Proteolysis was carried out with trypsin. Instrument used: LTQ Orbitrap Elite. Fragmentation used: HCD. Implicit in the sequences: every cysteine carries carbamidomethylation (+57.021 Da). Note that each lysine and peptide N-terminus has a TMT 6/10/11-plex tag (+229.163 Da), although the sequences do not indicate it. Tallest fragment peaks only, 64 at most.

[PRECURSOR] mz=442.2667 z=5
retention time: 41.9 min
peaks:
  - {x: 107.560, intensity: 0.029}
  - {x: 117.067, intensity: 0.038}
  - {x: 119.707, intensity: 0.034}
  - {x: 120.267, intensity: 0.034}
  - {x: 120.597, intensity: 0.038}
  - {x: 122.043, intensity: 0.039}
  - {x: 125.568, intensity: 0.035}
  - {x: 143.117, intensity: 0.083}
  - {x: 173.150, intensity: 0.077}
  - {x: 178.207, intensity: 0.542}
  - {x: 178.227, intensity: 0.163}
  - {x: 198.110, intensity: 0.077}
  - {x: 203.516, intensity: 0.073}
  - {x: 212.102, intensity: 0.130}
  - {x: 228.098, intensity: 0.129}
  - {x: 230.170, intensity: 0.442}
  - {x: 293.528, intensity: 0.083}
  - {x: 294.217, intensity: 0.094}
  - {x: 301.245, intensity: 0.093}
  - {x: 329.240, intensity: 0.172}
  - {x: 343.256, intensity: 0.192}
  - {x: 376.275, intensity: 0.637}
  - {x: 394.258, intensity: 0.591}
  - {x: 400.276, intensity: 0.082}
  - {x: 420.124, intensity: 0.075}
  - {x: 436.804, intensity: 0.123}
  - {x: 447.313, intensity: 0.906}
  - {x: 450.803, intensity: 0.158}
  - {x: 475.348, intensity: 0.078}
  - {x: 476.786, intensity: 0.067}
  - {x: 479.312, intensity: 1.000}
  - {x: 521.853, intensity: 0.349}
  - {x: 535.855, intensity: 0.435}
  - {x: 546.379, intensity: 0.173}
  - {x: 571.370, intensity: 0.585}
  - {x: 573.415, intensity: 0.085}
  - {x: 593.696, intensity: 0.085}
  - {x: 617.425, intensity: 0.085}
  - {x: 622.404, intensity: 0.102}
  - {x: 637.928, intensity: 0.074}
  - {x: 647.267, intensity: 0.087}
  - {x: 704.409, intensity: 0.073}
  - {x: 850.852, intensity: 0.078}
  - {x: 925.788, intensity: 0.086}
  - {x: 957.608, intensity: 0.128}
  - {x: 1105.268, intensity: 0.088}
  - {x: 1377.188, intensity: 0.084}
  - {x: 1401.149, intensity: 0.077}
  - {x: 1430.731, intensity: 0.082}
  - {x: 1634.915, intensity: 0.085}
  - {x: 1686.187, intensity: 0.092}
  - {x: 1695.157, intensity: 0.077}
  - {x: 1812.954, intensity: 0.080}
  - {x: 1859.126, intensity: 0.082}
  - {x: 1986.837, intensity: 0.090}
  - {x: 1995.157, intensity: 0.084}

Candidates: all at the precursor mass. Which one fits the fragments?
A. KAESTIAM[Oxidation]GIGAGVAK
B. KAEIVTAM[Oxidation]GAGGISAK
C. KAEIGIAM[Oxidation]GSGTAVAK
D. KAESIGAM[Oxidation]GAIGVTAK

The answer is C, KAEIGIAM[Oxidation]GSGTAVAK.

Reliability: 99%
Explained peaks: intact tag (230.170), b1^2+ (294.217), y1 (376.275), b3^2+ (394.258), y2 (447.313), b4^2+ (450.803), b5^2+ (479.312), b6^2+ (535.855), y3 (546.379), b7^2+ (571.370), y4 (617.425), b5 (957.608)